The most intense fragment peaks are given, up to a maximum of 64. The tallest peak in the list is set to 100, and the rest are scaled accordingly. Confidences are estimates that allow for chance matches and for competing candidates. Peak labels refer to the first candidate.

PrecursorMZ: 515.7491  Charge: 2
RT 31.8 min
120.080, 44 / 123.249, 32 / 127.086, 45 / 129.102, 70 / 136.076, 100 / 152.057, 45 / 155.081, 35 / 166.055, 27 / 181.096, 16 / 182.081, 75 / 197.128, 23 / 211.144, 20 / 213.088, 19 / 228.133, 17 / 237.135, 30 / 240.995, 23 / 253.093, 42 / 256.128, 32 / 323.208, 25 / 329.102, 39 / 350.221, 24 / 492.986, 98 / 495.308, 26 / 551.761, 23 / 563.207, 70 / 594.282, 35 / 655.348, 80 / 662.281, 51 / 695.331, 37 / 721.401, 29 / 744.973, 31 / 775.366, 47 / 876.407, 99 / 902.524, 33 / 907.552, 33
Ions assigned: 182.081 y1 | 563.207 y4 | 662.281 y5 | 775.366 y6 | 876.407 y7 | 155.081 b2 | 256.128 b3 | 127.086 a2 | 228.133 a3 | 350.221 internal IVH | 136.076 imm Y
Possible identities:
1. GPTIVHDEY: 99%
Mods: none; Chemical formula: C46H67N11O16; Bonds covered: 5 of 8; Protein match: Receptor-type tyrosine-protein phosphatase gamma (PTPRG, P23470); Protein's organism: Homo sapiens

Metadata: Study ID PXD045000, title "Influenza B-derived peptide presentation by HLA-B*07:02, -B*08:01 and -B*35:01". The sample was sourced from Homo sapiens. Sample details: strain: C1R.B*35:01; material: B-lymphoblastoid cells; genotype: transfected with HLA-B*35:01; treatment: uninfected; extract: HLA class I peptides immunopurified with W6/32 antibody; fraction: pool 1. The peptides were measured without protease digestion. Spectra from Q Exactive.